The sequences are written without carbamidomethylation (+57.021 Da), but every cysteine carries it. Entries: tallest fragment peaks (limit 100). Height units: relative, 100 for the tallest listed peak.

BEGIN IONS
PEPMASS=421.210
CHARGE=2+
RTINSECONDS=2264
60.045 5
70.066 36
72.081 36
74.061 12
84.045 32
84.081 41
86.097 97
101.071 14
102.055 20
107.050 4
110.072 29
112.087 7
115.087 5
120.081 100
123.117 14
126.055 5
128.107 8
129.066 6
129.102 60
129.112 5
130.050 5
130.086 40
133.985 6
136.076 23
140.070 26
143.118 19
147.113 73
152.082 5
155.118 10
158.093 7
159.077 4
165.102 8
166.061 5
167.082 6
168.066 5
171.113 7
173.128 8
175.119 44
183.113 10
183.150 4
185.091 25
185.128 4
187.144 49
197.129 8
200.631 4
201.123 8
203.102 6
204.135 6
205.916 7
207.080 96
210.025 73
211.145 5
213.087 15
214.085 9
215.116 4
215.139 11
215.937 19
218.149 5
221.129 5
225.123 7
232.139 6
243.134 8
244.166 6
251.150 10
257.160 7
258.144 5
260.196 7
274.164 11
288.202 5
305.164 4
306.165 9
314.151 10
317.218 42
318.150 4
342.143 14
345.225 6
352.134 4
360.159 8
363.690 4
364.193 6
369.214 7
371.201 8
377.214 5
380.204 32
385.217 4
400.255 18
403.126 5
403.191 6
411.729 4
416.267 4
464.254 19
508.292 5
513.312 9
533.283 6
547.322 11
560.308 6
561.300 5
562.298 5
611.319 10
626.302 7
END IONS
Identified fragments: 147.113 is y1 +K, 260.196 is y2 +L, 317.218 is y3 +G, 464.254 is y4 +M(+15.99), 611.319 is y5 +F, 306.165 is y5++, 129.102 is y1-H2O, 130.086 is y1-NH3, 400.255 is y4-CH4SO, 547.322 is y5-CH4SO, 274.164 is y5-CH4SO++, 213.087 is b2-H2O, 360.159 is b3-H2O, 102.055 is a1, 203.102 is a2, 318.150 is internal M(+15.99)GL, 352.134 is internal FM(+15.99)G, 74.061 is imm T, 84.045 is imm E-H2O, 84.081 is imm K-NH3, 86.097 is imm L/I, 120.081 is imm F
Likeliest peptide: ETFM(+15.99)GLK 0.98
Molecular formula: C37H60N8O12S
Monoisotopic mass: 840.4051 Da
Explained intensity: 41%
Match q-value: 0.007
Protein: Caspase-3 (Casp3, P70677)
Organism: Mus musculus
Order taken from the database: E1-T2

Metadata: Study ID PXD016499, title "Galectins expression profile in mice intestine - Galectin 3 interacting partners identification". The sample derives from Mus musculus. Sample conditions: strain: C57BL/6; material: jejunum enterocytes. The digest was prepared with trypsin. Note that fragmentation was by HCD.